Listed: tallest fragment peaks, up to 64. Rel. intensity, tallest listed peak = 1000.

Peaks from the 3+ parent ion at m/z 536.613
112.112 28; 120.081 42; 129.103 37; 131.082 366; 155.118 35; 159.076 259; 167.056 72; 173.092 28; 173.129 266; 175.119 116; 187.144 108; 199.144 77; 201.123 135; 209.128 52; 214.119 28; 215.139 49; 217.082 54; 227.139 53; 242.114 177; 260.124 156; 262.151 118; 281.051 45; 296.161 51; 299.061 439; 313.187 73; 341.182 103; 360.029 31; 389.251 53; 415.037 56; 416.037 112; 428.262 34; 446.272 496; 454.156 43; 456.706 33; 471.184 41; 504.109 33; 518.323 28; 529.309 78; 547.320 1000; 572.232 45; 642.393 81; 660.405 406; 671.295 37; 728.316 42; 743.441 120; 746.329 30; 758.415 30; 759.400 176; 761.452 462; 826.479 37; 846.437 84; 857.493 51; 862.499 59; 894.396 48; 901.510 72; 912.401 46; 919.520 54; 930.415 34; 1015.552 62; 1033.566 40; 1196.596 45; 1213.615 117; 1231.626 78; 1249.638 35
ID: SATVTDNGTTLTGTIR
Match confidence: secure
Next best: none close
Modifications: none | Elemental formula: C65H114N20O27 | Intensity explained: 70% | Bonds covered: 12 of 15 | Source protein: Putative prepilin peptidase (NCAV_1343, A0A2K5ASB4) | Organism: Candidatus Nitrosocaldus | Order taken from the database: S1-A2, T5-D6, T14-I15
Annotation: 131.082 -> a2, 159.076 -> b2, 173.092 -> internal AT, 173.129 -> internal TV-CO, 175.119 -> y1, 187.144 -> internal TL-CO, 201.123 -> internal TV, 215.139 -> internal TL, 217.082 -> internal TD, 242.114 -> b3-H2O, 260.124 -> b3, 341.182 -> b4-H2O, 389.251 -> y3, 428.262 -> y4-H2O, 446.272 -> y4, 529.309 -> y5-H2O, 547.320 -> y5, 642.393 -> y6-H2O, 660.405 -> y6, 671.295 -> b7-H2O, 728.316 -> b8-H2O, 743.441 -> y7-H2O, 746.329 -> b8, 761.452 -> y7, 862.499 -> y8, 901.510 -> y9-H2O, 919.520 -> y9, 930.415 -> b10-H2O, 1015.552 -> y10-H2O, 1033.566 -> y10, 1231.626 -> y12-H2O, 1249.638 -> y12

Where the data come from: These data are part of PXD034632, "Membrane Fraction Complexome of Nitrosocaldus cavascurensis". The sample derives from Candidatus Nitrosocaldus cavascurensis. Recorded for this sample: material: cell membrane fraction; medium: freshwater medium with 1 mM ammonium chloride and 1 mM pyruvate; setting: bioreactor batch culture at 68 °C, pH 7.0; extract: n-dodecyl-beta-D-maltoside solubilized membrane proteins, blue-native PAGE gel bands. The digesting enzyme was trypsin. The mass spectrometer was Q Exactive HF. Processing: isotope clusters collapsed and converted to charge 1; other peaks left as measured.